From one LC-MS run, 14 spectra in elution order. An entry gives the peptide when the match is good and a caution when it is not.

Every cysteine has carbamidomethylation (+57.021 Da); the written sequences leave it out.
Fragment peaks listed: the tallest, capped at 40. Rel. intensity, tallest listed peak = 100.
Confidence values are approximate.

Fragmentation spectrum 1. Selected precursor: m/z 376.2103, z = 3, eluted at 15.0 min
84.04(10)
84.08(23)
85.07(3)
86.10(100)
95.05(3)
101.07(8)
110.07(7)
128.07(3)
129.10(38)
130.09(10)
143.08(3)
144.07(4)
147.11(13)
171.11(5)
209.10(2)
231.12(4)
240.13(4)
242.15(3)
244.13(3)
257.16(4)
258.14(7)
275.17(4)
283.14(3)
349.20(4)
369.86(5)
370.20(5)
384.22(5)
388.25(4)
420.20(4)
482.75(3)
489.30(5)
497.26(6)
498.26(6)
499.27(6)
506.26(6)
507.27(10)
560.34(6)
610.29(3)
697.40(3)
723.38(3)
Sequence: no confident match

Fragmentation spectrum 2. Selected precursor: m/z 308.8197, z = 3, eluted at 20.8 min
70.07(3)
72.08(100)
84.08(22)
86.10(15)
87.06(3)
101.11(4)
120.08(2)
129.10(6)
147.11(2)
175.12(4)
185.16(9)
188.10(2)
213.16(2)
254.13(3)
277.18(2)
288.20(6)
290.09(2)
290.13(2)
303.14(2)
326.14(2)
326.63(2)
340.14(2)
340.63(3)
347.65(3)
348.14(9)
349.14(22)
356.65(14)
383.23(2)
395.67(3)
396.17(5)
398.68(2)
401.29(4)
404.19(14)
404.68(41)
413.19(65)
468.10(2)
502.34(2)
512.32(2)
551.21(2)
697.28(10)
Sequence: unidentified

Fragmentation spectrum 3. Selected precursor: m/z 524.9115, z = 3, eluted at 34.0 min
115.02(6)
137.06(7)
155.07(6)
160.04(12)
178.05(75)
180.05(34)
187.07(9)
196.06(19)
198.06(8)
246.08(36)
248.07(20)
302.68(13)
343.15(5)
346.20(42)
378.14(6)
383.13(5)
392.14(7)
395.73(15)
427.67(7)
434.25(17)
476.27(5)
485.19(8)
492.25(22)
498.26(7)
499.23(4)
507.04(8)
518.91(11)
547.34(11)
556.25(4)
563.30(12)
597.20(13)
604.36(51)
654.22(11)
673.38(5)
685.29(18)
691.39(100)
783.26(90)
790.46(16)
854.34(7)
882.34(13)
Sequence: S(ph)RSGEGEVSGLMRK, 0.60; SRS(ph)GEGEVSGLMRK, 0.40
Protein match: Transcription intermediary factor 1-beta (TRIM28, Q13263)
Location: 471-484
Protein's organism: Homo sapiens
Marked peaks (first sequence): 434.25 is y3, 547.34 is y4, 604.36 is y5, 302.68 is y5++, 691.39 is y6, 346.20 is y6++, 790.46 is y7, 395.73 is y7++, 597.20 is b5, 654.22 is b6, 783.26 is b7, 392.14 is b7++, 882.34 is b8, 485.19 is b9++, 673.38 is y6-H2O, 499.23 is b5-H3PO4, 556.25 is b6-H3PO4, 685.29 is b7-H3PO4, 343.15 is b7-H3PO4++, 383.13 is b7-H2O++, 854.34 is a8, 492.25 is prec-H3PO4+++, 518.91 is prec-H2O+++, 187.07 is int GE

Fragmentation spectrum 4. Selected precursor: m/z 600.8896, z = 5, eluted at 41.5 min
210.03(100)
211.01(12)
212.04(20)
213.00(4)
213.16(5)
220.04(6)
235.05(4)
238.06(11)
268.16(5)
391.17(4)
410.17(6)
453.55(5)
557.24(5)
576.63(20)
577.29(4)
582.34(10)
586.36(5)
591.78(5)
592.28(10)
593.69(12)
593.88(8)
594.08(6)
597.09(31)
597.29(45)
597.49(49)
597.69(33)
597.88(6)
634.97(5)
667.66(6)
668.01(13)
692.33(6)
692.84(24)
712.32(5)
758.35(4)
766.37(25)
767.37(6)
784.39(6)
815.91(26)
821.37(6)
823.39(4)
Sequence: HGSQFATHEIIHTIEKPYECKECGK selected as M+1, 0.35; something else, 0.65
Marked peaks: 391.17 is y6++, 821.37 is y13++, 410.17 is b4, 557.24 is b5, 453.55 is b12+++, 597.09 is prec-H2O^5, 597.29 is prec-H2O^5 isotope, 597.49 is prec-H2O^5 2nd isotope, 597.69 is prec-H2O^5 3rd isotope

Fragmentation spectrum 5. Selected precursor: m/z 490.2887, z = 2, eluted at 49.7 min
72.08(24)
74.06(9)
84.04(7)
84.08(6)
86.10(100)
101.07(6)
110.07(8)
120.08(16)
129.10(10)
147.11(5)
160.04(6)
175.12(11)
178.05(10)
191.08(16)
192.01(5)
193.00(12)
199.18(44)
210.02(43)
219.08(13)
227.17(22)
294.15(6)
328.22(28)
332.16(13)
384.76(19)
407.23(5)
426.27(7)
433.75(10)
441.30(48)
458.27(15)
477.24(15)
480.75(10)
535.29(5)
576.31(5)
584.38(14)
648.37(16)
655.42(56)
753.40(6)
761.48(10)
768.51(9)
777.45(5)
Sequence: LLAS(ph)LVKR, 0.90
Intensity explained: 59%
Protein match: Transcription intermediary factor 1-beta (TRIM28, Q13263)
Location: 255-262
Protein's organism: Homo sapiens
Marked peaks: 175.12 is y1, 753.40 is y6, 433.75 is y7++, 227.17 is b2, 584.38 is y5-H3PO4, 655.42 is y6-H3PO4, 328.22 is y6-H3PO4++, 768.51 is y7-H3PO4, 384.76 is y7-H3PO4++, 199.18 is a2, 441.30 is prec-H3PO4++, 72.08 is imm(V), 84.08 is imm(K-NH3), 86.10 is imm(L/I)

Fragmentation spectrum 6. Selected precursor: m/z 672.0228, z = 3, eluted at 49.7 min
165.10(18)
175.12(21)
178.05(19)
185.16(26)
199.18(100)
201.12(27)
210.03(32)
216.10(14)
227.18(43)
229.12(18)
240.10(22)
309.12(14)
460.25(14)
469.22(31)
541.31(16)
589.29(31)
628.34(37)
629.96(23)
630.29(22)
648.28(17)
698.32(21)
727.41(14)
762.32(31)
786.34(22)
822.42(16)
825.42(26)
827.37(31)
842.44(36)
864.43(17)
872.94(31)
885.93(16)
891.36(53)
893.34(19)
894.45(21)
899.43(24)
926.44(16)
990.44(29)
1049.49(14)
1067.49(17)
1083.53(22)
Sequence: LLNTVEETTK(carb)DVSGLHSK, 0.35; something else, 0.65
Marked peaks: 541.31 is y5, 628.34 is y6, 727.41 is y7, 842.44 is y8, 894.45 is y16++, 227.18 is b2, 822.42 is b15++, 825.42 is y8-NH3, 885.93 is y16-NH3++, 199.18 is a2

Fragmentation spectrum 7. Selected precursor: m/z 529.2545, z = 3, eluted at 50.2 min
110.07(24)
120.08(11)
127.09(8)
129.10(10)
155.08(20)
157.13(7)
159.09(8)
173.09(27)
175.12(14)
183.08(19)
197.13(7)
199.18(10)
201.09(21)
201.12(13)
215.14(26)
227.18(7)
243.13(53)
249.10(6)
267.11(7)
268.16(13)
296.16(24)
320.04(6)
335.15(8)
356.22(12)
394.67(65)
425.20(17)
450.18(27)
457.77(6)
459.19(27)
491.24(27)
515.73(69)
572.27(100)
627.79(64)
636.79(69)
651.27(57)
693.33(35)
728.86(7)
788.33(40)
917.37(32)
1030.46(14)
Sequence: EALELLEHCGVCR, 0.99
Intensity explained: 89%
Protein match: Transcription intermediary factor 1-beta (TRIM28, Q13263)
Location: 57-69
Protein's organism: Homo sapiens
Marked peaks: 175.12 is y1, 335.15 is y2, 491.24 is y4, 651.27 is y5, 788.33 is y6, 394.67 is y6++, 917.37 is y7, 459.19 is y7++, 1030.46 is y8, 515.73 is y8++, 572.27 is y9++, 636.79 is y10++, 693.33 is y11++, 728.86 is y12++, 201.09 is b2, 450.18 is y7-H2O++, 627.79 is y10-H2O++, 183.08 is b2-H2O, 296.16 is b3-H2O, 425.20 is b4-H2O, 173.09 is a2, 199.18 is int LL-CO, 215.14 is int LE-CO, 227.18 is int LL, 243.13 is int LE, 249.10 is int EH-H2O, 267.11 is int EH, 356.22 is int LEL, 110.07 is imm(H)

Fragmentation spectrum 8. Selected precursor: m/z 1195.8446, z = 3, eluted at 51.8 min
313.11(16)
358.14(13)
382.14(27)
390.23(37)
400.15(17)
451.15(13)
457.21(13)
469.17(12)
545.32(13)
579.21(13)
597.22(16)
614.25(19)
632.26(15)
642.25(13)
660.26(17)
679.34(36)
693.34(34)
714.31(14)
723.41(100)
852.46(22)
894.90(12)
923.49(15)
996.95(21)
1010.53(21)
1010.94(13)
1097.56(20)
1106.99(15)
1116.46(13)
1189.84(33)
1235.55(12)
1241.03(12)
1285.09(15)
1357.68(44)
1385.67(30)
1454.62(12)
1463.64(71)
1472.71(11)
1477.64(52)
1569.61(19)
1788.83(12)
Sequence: QGSGSS(fo)QPMEVQEGYGFGSGDDPYSSAEPHVSGVK, 0.30; something else, 0.70
Marked peaks: 390.23 is y4, 723.41 is y7, 852.46 is y8, 923.49 is y9, 1010.53 is y10, 1097.56 is y11, 1357.68 is y13, 679.34 is y13++, 1472.71 is y14, 1788.83 is y18, 894.90 is y18++, 996.95 is y20++, 1106.99 is y22++, 1235.55 is y24++, 1285.09 is y25++, 1463.64 is y28++, 660.26 is b7, 1116.46 is b11, 1454.62 is y28-H2O++, 313.11 is b4-NH3, 400.15 is b5-NH3, 642.25 is b7-H2O, 632.26 is a7, 1189.84 is prec-H2O+++, 358.14 is int PME, 457.21 is int PMEV, 714.31 is int PMEVQE

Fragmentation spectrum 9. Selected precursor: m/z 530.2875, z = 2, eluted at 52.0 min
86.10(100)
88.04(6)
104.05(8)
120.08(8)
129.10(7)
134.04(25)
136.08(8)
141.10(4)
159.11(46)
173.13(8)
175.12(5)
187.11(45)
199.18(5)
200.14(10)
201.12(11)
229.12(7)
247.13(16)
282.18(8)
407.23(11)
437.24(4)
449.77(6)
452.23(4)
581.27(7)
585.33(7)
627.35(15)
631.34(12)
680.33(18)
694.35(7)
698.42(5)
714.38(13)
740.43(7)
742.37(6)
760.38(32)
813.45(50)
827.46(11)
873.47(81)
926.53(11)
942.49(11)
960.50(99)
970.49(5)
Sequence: VSLERLDLD, 0.99
Intensity explained: 80%
Protein match: Transcription intermediary factor 1-beta (TRIM28, Q13263)
Location: 488-496
Protein's organism: Homo sapiens
Marked peaks: 134.04 is y1, 247.13 is y2, 631.34 is y5, 760.38 is y6, 873.47 is y7, 437.24 is y7++, 960.50 is y8, 187.11 is b2, 585.33 is b5, 698.42 is b6, 813.45 is b7, 407.23 is b7++, 926.53 is b8, 229.12 is y2-H2O, 742.37 is y6-H2O, 942.49 is y8-H2O, 282.18 is b3-H2O, 159.11 is a2, 173.13 is int SL-CO, 201.12 is int SL, 86.10 is imm(L/I), 88.04 is imm(D)

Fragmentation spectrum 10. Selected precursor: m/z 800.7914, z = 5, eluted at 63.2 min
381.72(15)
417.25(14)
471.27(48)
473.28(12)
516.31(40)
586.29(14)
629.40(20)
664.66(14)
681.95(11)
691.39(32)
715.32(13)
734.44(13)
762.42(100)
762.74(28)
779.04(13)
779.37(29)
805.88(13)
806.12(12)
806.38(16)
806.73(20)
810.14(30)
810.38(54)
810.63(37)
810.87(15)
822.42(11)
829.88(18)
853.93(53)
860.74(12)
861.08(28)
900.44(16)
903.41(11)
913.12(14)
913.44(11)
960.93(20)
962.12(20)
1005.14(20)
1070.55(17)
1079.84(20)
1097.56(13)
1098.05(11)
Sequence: APRPPTAAPQESVTFKDVSVDFTQEEWYHVDPAQR selected as M+1, 0.80; APRPPTAAPQ(deam)ESVTFKDVSVDFTQEEWYHVDPAQR, 0.05; something else, 0.15
Protein match: Zinc finger protein 90 homolog (ZFP90, Q8TF47)
Location: 2-36
Protein's organism: Homo sapiens
Marked peaks (first sequence): 471.27 is y4, 586.29 is y5, 822.42 is y7, 715.32 is y11++, 829.88 is y13++, 903.41 is y14++, 960.93 is y15++, 1079.84 is y27+++, 691.39 is b7, 762.42 is b8, 381.72 is b8++, 1097.56 is b21++, 900.44 is b25+++

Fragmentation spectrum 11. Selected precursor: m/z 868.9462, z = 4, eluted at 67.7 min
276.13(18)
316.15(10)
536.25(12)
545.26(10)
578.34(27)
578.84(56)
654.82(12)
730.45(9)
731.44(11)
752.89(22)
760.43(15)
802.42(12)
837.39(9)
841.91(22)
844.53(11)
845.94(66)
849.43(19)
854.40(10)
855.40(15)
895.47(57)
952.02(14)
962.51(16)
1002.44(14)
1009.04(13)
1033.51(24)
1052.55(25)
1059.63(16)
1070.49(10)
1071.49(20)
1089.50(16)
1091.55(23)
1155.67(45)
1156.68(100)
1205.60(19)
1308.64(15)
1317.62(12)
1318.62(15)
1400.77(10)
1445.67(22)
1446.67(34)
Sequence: ALYRDVMLENYSNLVSVGYCVHKPEVIFR selected as M+1, 0.90
Intensity explained: 37%
Protein match: Zinc finger protein 33A (ZNF33A, Q06730)
Location: 35-63
Protein's organism: Homo sapiens
Marked peaks: 760.43 is y6, 752.89 is y12++, 802.42 is y13++, 845.94 is y14++, 895.47 is y15++, 952.02 is y16++, 1009.04 is y17++, 1052.55 is y18++, 849.43 is b7, 962.51 is b8, 1091.55 is b9, 1205.60 is b10, 841.91 is b14++

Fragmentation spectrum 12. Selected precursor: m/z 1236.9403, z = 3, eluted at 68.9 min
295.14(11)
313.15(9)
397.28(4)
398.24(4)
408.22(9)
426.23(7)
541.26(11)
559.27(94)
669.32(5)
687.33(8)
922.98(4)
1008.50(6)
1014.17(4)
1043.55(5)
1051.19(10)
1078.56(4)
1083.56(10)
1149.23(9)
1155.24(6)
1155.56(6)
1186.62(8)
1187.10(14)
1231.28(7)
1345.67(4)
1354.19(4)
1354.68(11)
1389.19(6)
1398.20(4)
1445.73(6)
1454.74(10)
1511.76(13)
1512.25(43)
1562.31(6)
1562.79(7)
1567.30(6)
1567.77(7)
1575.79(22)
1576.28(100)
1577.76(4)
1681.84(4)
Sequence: VLLALFCHEPCRPLHQLATDSTFSLDQPGGTLD, 0.60; something else, 0.40
Marked peaks: 559.27 is y6, 687.33 is y7, 397.28 is b4, 1083.56 is b9, 1078.56 is b18++, 1186.62 is b20++, 1354.19 is b23++, 1511.76 is b26++, 1575.79 is b27++, 541.26 is y6-H2O, 669.32 is y7-H2O, 1345.67 is b23-NH3++, 1389.19 is b24-NH3++, 1445.73 is b25-NH3++, 1231.28 is prec-NH3+++, 313.15 is int PGGT, 426.23 is int PGGTL, 1354.68 is b23++ isotope, 1512.25 is b26++ isotope

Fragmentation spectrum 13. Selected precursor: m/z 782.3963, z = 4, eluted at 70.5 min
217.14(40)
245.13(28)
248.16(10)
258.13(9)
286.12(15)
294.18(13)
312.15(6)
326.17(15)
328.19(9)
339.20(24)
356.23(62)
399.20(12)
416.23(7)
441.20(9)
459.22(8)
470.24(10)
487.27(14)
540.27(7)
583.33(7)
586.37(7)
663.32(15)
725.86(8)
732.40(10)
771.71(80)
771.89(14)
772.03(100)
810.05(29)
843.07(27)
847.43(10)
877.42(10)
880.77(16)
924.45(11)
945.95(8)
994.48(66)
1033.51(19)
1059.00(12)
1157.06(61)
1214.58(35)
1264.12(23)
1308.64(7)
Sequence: ALK(carb)MIVDPVEPHGEMKFQWDLNAWTK, 0.85; (carb)-ALKMIVDPVEPHGEMKFQWDLNAWTK, 0.05
Intensity explained: 79%
Protein match: Transcription intermediary factor 1-beta (TRIM28, Q13263)
Location: 375-400
Protein's organism: Homo sapiens
Marked peaks (first sequence): 248.16 is y2, 732.40 is y6, 847.43 is y7, 1033.51 is y8, 1308.64 is y10, 877.42 is y14++, 945.95 is y15++, 994.48 is y16++, 663.32 is y16+++, 1059.00 is y17++, 1157.06 is y19++, 771.71 is y19+++, 1214.58 is y20++, 810.05 is y20+++, 1264.12 is y21++, 843.07 is y21+++, 880.77 is y22+++, 924.45 is y23+++, 356.23 is b3, 487.27 is b4, 416.23 is y3-H2O, 339.20 is b3-NH3, 470.24 is b4-NH3, 583.33 is b5-NH3, 217.14 is int MI-CO, 245.13 is int MI, 312.15 is int VDP, 326.17 is int PVE, 328.19 is int IVD, 441.20 is int DPVE, 459.22 is int MIVD

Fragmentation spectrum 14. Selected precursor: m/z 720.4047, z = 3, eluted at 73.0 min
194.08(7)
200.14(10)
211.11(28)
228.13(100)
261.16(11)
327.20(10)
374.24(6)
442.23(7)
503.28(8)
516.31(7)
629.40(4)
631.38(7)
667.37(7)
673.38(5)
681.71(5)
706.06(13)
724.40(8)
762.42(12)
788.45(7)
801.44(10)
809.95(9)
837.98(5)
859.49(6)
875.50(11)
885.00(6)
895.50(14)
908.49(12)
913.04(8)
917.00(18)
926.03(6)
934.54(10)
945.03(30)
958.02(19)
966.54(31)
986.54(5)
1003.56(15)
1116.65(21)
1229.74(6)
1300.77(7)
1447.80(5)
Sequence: VQVDVK(carb)M(ox)AILQIMKELNK, 0.90
Intensity explained: 77%
Protein match: Transcription intermediary factor 1-beta (TRIM28, Q13263)
Location: 291-308
Protein's organism: Homo sapiens
Marked peaks: 261.16 is y2, 374.24 is y3, 503.28 is y4, 631.38 is y5, 762.42 is y6, 875.50 is y7, 1003.56 is y8, 1116.65 is y9, 1229.74 is y10, 1300.77 is y11, 1447.80 is y12, 724.40 is y12++, 809.95 is y13++, 859.49 is y14++, 917.00 is y15++, 966.54 is y16++, 228.13 is b2, 327.20 is b3, 442.23 is b4, 986.54 is y8-NH3, 801.44 is y13-NH3++, 885.00 is y15-CH4SO++, 908.49 is y15-NH3++, 934.54 is y16-CH4SO++, 958.02 is y16-NH3++, 211.11 is b2-NH3, 200.14 is a2

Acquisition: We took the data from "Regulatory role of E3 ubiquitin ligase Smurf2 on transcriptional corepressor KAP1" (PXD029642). Source species: Homo sapiens. Recorded for this sample: strain: HEK293T; material: cells; genotype: FLAG-KAP1 overexpression. Proteins were subjected to digestion with trypsin. Recorded with HCD fragmentation (instrument: Q Exactive).